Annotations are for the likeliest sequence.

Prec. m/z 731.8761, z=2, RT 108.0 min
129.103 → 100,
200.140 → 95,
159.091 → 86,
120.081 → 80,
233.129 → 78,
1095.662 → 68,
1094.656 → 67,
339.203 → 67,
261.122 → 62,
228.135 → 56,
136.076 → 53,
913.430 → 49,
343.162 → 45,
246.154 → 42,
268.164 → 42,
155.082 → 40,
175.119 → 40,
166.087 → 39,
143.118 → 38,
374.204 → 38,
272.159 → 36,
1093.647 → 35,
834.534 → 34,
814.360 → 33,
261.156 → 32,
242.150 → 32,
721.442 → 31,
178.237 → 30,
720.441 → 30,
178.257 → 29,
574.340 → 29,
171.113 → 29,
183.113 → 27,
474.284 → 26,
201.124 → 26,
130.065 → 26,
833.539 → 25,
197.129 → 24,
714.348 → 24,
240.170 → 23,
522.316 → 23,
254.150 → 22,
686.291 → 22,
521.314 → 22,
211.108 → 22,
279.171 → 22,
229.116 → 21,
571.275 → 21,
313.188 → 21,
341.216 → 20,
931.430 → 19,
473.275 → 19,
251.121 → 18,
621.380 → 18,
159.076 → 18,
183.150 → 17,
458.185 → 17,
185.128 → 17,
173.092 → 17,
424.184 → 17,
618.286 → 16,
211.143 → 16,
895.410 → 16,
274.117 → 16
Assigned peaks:
m/z 166.087: y1 +F
m/z 279.171: y2 +L
m/z 228.135: b2 +NI
m/z 343.162: b3 +D
m/z 571.275: b5 +ID
m/z 814.360: b8 +ADG
m/z 913.430: b9 +V
m/z 211.108: b2-NH3
m/z 895.410: b9-H2O
m/z 200.140: a2
m/z 254.150: int. ITG-H2O
m/z 272.159: int. ITG
m/z 120.081: immonium F
Suggested sequence: NIDIDADGVITGLF [99%]
Modifications: none; Calculated monoisotopic mass: 1461.7351 Da; Explained intensity: 24%; Bond coverage: 7 of 13; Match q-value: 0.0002; Cleavage: one end was not made by the enzyme; Order not fixed by the main ion series: N1-I2, I4-D5, A6-G8, I10-G12

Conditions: Sampled organism(s): Moorella thermoacetica ATCC 39073. Sample conditions: strain: ATCC 39073. The sample was digested using trypsin. Spectra were acquired by HCD fragmentation; the instrument was Orbitrap Fusion Lumos.